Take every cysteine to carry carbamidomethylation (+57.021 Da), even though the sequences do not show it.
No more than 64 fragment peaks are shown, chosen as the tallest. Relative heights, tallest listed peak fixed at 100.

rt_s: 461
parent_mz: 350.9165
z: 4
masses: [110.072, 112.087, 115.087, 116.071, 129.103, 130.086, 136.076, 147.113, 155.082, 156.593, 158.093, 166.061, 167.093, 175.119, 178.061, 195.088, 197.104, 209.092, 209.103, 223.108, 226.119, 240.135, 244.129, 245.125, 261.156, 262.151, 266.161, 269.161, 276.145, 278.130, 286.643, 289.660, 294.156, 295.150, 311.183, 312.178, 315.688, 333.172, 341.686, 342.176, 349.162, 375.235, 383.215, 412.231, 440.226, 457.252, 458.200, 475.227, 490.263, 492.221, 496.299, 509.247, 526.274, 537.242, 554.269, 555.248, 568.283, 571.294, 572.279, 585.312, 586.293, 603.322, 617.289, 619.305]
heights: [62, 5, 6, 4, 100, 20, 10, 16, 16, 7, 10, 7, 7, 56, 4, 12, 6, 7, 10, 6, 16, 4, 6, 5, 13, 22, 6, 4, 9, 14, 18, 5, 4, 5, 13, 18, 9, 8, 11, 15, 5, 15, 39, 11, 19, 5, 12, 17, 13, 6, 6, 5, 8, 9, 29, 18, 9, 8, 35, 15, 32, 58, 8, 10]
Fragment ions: y(1) at 175.119; y(2) at 262.151; y(3) at 375.235; y(4) at 490.263; y(5) at 619.305; y(10)^2 at 572.279; y(1)-17 at 158.093; y(2)-17 at 245.125; immonium H at 110.072; immonium R-17 at 112.087
Call: EAGHGSDKEDISR
Assignment confidence: 99%
PTMs: none
Monoisotopic mass: 1399.6328 Da
Precursor error: +2.9 ppm
Share of listed intensity explained: 24%
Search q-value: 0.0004
From protein: Plasma membrane calcium-transporting ATPase 4 (Atp2b4, Q6Q477)
Order not fixed by the main ion series: E1-G3, H4-K8

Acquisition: Sample: Mus musculus. Recorded for this sample: strain: C57BL/6J; material: isolated lung alveolar type 2 cells; genotype: wild type (WT/CreERT). Cleaved with trypsin. Tandem mass spectra were obtained on Q Exactive HF by means of HCD fragmentation.